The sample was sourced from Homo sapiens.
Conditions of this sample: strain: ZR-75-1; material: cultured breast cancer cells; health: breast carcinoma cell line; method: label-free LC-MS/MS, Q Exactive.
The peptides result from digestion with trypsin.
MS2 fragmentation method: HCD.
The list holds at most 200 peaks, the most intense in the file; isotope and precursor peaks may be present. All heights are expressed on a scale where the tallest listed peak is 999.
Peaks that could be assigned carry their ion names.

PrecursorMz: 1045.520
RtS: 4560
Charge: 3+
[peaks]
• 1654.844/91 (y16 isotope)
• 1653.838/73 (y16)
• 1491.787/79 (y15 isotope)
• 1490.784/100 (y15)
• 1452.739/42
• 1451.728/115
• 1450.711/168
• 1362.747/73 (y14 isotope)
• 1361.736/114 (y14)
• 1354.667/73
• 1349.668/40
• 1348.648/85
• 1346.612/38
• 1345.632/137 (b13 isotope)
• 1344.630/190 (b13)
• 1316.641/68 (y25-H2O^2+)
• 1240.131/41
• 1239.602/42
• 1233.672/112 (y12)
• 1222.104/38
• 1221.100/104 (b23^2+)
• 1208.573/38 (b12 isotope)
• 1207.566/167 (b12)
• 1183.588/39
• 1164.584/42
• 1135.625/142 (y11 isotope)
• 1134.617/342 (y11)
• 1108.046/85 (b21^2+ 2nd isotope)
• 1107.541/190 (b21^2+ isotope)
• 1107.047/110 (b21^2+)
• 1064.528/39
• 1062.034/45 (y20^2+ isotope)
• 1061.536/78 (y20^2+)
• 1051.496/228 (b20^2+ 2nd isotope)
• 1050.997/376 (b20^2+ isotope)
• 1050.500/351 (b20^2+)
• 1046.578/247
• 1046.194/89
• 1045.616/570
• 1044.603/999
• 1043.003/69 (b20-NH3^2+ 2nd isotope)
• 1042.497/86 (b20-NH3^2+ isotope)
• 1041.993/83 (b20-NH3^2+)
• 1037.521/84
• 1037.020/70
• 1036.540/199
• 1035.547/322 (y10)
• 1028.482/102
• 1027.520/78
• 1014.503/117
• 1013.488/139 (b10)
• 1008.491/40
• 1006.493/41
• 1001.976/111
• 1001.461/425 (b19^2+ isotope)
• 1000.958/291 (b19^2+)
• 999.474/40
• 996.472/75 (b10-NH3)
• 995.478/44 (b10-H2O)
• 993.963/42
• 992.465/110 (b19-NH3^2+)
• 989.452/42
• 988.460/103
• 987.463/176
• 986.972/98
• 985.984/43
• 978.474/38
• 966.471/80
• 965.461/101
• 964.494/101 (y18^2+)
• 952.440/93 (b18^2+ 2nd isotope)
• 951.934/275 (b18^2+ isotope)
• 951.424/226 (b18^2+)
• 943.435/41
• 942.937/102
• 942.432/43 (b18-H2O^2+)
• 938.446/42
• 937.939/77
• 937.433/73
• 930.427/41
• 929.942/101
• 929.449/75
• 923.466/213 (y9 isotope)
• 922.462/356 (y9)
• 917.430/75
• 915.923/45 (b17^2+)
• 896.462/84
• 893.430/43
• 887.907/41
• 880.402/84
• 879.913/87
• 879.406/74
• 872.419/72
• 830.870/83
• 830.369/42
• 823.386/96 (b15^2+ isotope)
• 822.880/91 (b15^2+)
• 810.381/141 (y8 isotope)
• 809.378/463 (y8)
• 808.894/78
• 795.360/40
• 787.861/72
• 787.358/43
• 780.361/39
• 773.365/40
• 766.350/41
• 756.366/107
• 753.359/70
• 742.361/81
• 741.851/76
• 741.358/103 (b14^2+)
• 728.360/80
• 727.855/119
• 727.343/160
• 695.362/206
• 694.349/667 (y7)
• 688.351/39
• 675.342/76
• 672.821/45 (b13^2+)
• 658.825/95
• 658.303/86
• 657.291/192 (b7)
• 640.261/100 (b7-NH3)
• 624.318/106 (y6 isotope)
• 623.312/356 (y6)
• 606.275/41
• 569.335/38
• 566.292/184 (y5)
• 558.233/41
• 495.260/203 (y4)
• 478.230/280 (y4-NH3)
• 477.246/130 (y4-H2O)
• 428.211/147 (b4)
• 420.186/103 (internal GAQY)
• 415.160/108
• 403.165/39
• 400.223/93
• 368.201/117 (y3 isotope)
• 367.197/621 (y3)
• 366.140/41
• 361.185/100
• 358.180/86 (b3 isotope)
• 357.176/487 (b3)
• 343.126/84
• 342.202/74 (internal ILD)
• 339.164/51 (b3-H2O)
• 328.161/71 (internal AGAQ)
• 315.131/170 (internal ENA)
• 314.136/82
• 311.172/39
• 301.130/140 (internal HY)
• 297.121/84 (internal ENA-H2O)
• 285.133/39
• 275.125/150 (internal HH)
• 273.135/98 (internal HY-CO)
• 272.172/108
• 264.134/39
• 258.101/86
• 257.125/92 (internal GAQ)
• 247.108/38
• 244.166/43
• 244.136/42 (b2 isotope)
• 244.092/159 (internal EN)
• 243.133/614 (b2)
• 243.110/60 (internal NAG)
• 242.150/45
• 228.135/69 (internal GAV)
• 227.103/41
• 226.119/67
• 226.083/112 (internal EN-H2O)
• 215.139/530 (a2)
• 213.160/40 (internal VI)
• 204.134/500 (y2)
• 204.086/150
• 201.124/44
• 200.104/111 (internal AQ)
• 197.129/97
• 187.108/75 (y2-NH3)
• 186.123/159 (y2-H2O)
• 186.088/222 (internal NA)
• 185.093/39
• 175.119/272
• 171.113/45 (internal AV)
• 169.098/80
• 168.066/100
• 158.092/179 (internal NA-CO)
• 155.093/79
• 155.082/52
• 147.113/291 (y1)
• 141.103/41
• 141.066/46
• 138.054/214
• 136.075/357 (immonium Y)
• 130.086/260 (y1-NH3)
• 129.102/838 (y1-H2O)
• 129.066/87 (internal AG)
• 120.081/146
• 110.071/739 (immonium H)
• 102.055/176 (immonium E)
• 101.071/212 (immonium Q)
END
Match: LENAGGDLKDGHHHYEGAVVILDAGAQYGK
Estimated probability: 99%
Alternatives: none
Mods: none; Matched intensity: 65%; Cleavages seen: 23 of 29; Source protein: GMP synthase [glutamine-hydrolyzing] (GMPS, P49915); Neutral mass: 3133.538 Da